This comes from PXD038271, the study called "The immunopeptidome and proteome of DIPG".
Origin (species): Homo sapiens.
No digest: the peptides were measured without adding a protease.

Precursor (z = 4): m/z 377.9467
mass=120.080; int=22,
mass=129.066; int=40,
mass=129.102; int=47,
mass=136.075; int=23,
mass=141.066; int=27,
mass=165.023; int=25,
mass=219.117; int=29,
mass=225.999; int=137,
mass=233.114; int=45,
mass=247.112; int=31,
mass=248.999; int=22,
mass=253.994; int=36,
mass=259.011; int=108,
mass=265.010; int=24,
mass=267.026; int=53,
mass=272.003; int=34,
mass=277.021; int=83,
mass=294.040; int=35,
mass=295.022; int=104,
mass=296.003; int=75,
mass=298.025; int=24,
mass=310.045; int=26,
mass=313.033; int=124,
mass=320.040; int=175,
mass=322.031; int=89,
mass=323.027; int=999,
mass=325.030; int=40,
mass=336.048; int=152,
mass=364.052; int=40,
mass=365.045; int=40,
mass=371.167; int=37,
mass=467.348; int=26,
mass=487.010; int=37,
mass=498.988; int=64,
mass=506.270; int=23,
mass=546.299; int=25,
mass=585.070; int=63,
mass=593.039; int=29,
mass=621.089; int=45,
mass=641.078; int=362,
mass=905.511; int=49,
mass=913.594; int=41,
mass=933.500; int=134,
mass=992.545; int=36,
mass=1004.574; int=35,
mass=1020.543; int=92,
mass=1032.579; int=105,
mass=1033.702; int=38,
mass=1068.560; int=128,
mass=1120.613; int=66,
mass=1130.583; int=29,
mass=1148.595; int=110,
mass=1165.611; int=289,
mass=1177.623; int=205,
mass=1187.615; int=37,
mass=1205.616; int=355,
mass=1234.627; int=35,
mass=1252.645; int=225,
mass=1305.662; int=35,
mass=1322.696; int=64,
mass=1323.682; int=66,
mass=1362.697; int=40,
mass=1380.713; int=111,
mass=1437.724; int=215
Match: AGGASPKLRWDHVD
Chance of being right: 99%
Modifications: none
Monoisotopic mass: 1507.7532 Da
Error: +3.0 ppm
Explained intensity: 22%
Bonds covered: 7 of 13
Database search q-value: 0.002
From protein: Uncharacterized protein C6orf47 (C6orf47, O95873)
Location: 108-121
Protein's organism: Homo sapiens
Observed mass: 1507.758 Da
Explained peaks:
129.07  b2
233.11  y2
1068.56  y8
1148.60  y9-NH3
1165.61  y9
1234.63  y10-H2O
1252.65  y10
1305.66  y11-H2O
1323.68  y11
1362.70  y12-H2O
1380.71  y12
1437.72  y13